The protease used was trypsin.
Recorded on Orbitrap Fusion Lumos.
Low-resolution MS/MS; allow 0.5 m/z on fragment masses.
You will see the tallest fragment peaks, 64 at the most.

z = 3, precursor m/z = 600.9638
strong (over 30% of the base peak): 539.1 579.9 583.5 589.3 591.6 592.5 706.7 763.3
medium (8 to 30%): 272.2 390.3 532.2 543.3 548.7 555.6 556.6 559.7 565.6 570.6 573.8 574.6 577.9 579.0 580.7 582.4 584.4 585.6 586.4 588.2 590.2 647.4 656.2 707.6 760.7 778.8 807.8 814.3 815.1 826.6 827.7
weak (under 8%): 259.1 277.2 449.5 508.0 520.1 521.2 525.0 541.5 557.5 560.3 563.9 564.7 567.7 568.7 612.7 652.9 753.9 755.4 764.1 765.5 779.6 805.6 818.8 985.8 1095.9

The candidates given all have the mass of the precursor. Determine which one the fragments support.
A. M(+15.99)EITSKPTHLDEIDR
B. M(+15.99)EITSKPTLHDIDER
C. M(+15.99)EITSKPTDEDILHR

The answer is A. Counting the matched b and y ions gives 16 for A, 14 for B and 14 for C.

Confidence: 0.99
Peak annotations: 532.2 -> y4 | 647.4 -> y5 | 760.7 -> y6 | 449.5 -> y7^2+ | 548.7 -> y9^2+ | 612.7 -> y10^2+ | 656.2 -> y11^2+ | 706.7 -> y12^2+ | 763.3 -> y13^2+ | 277.2 -> b2 | 390.3 -> b3 | 577.9 -> b10^2+ | 814.3 -> b14^2+ | 543.3 -> b14^3+ | 272.2 -> y2-18 | 259.1 -> b2-18 | 560.3 -> b5-18